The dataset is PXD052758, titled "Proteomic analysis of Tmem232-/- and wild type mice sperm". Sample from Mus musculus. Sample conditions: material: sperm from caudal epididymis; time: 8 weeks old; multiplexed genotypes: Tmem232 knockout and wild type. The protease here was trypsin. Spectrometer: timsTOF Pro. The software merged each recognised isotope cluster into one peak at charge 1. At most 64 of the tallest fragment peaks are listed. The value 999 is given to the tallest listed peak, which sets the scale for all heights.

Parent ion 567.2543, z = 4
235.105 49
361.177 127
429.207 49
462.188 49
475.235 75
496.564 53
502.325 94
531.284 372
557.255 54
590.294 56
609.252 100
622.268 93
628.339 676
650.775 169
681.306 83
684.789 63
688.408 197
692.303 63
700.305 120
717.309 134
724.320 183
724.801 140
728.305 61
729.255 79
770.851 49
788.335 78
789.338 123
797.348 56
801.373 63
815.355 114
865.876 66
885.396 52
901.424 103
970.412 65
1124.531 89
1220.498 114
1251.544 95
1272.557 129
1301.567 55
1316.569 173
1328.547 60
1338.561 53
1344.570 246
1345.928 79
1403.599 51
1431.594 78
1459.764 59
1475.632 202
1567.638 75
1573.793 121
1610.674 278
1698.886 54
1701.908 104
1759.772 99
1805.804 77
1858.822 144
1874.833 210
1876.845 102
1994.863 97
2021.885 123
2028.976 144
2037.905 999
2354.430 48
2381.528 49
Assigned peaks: none
Best candidate: not identified
Neutral mass: 2264.988 Da